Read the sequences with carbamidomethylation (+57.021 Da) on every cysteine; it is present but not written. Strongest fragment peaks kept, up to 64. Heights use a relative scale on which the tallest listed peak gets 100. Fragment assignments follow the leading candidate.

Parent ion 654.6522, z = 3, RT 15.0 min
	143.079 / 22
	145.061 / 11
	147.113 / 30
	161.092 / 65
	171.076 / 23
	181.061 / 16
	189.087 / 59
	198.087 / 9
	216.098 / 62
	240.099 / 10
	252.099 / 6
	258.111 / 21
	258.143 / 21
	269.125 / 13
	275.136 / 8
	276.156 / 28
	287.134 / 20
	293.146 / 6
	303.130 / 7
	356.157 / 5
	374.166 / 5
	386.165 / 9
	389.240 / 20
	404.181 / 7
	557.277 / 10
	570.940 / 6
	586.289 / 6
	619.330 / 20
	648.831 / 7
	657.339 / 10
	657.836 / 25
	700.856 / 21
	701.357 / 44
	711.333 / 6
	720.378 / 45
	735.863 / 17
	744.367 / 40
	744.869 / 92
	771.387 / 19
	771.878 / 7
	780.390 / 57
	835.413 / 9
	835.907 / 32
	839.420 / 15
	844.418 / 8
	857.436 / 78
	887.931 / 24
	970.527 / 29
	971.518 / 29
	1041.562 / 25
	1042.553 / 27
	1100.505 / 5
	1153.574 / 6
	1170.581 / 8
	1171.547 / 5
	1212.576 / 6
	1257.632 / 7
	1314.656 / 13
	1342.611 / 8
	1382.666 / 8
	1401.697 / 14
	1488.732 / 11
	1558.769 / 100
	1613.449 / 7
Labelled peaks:
y15: 1558.77
y7: 857.44
a2: 161.09
int. SQ: 216.10
b2: 189.09
y6: 720.38
y14++: 744.37
y1: 147.11
y8: 970.53
y2: 276.16
y9: 1041.56
b2-H2O: 171.08
b3-H2O: 258.11
y13++: 700.86
y2-H2O: 258.14
y5: 619.33
int. SQA: 287.13
y3: 389.24
y14-NH3++: 735.86
y7-H2O: 839.42
int. SQA-H2O: 269.13
int. SG: 145.06
y12++: 657.34
int. SQ-H2O: 198.09
b4-H2O: 386.17
y16-NH3++: 835.41
y12-NH3++: 648.83
b4: 404.18
int. SSQ: 303.13
int. SSQA: 374.17
Sequence: TSSQASSGSQALHTTEIEK
Estimated probability: 99%
Mods: none; Molecular formula: C79H132N24O34; Calculated monoisotopic mass: 1960.9338 Da; Matched intensity: 59%; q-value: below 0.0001; Protein match: Carrier domain-containing protein (SMACR_06097, A0A8S8ZRY0); Protein positions: 145-163; Taxon: Sordaria macrospora; Neutral mass: 1960.935 Da; Stretches of unproven order: T1-S2, S3-Q4, G8-Q10, T15-E16

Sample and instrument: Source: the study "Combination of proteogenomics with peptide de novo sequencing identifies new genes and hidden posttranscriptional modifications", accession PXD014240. Organism(s): Sordaria macrospora. Sample details: strain: R19027 (wild type); genotype: wild type; genome: PRJNA391581; material: mycelium; time: 7 days; medium: BMM liquid medium; method: trypsin digestion, pH 8. Digestion of the proteins employed trypsin.